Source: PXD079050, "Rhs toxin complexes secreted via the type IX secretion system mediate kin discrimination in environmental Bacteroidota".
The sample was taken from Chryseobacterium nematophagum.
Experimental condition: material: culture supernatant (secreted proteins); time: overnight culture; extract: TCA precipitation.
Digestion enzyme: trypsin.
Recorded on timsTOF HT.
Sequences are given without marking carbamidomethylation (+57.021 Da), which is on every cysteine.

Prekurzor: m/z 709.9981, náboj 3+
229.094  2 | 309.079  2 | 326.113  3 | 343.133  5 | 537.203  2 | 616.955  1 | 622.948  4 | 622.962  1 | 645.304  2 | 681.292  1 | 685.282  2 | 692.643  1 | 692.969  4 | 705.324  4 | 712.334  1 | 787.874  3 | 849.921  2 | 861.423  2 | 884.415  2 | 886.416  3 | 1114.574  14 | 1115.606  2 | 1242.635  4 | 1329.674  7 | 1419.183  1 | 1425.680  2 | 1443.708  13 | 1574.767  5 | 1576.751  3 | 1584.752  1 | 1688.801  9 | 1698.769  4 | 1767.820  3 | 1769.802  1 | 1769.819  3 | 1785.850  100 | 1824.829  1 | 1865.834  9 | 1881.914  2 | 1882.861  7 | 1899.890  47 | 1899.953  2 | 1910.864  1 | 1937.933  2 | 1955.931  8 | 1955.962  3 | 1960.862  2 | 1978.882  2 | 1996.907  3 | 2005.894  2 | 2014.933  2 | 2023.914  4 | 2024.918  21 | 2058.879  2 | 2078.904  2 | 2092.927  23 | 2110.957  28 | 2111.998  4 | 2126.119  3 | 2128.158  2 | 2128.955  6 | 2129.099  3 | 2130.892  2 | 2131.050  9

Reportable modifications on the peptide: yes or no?
No, none to report.

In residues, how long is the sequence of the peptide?
The peptide is 18 residues long.

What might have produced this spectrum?
NNNPNMNSQPRPNYSQPR, confident

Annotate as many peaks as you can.
229.094 (b2), 326.113 (b3-NH3), 343.133 (b3), 537.203 (b5-NH3), 685.282 (b6), 787.874 (y13^2+), 861.423 (y7), 884.415 (y15-H2O^2+), 1114.574 (y9), 1242.635 (y10), 1329.674 (y11), 1425.680 (y12-H2O), 1443.708 (y12), 1574.767 (y13), 1688.801 (y14), 1767.820 (y15-H2O), 1785.850 (y15), 1881.914 (y16-H2O), 1882.861 (y16-NH3), 1899.890 (y16), 1996.907 (y17-NH3)

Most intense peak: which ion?
Ion: y15. m/z: 1785.850. Corresponds to the last 15 residues (PNMNSQPRPNYSQPR), charge 1+.

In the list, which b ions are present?
b2, b3 and b6.

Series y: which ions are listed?
y7, y9, y10, y11, y12, y13, y14, y15 and y16.